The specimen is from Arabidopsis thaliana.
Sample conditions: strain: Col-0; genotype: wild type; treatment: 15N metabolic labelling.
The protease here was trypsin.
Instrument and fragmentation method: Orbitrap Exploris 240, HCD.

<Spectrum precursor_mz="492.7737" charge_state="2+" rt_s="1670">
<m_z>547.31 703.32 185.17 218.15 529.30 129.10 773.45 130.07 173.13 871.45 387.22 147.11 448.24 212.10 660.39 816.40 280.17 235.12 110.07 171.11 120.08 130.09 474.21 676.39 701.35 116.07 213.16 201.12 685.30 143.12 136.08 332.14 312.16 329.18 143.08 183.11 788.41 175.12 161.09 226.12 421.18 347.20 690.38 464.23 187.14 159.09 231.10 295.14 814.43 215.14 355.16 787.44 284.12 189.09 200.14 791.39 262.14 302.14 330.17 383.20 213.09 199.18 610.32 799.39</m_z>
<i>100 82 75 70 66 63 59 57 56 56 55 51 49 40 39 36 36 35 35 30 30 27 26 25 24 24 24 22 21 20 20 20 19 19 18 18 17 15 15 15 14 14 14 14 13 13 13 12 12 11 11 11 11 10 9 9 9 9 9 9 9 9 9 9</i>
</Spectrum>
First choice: IGLGDPAVN[+0.9840]K (confident)
Modified residues: deamidation on N9 | Formula: C43H73N11O15 | Calculated monoisotopic mass: 983.5288 Da | Mass error: +4.1 ppm | Bond coverage: 6 of 9 | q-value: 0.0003 | Stretches of unproven order: G4-D5, P6-V8
Peak labels: {"529.30": "y5", "129.10": "y1-H2O", "871.45": "y9", "147.11": "y1", "171.11": "b2", "130.09": "y1-NH3", "701.35": "y7", "143.12": "a2", "814.43": "y8", "262.14": "y2"}